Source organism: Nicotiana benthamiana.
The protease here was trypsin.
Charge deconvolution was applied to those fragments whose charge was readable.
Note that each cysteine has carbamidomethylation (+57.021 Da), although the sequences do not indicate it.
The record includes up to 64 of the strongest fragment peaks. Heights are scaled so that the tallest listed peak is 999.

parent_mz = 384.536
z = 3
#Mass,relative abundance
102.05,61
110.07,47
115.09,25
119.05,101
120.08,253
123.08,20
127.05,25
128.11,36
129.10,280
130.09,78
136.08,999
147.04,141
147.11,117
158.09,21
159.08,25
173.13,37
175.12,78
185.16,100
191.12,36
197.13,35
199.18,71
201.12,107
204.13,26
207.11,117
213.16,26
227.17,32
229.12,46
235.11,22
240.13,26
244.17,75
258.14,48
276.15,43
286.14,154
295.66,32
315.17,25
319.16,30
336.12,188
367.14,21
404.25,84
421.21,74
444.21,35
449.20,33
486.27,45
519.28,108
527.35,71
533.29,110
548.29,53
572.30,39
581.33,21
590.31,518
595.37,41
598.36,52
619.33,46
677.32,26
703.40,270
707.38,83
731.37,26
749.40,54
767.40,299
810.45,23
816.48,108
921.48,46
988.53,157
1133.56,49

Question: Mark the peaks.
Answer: 147.11 (y1 +K), 276.15 (y2 +E), 404.25 (y3 +K), 519.28 (y4 +D), 590.31 (y5 +A), 295.66 (y5++), 703.40 (y6 +I), 816.48 (y7 +L), 988.53 (y9 +GD), 336.12 (b3 +YGD), 449.20 (b4 +L), 129.10 (y1-H2O), 130.09 (y1-NH3), 258.14 (y2-H2O), 572.30 (y5-H2O), 421.21 (a4), 199.18 (int(LI-CO)), 201.12 (int(DL-CO)), 227.17 (int(LI)), 229.12 (int(DL)), 286.14 (int(GDL)), 315.17 (int(ADK)), 444.21 (int(ADKE)), 102.05 (Imm-E), 136.08 (Imm-Y)

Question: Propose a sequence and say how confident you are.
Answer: YGDLIADKEK
Posterior probability: 99%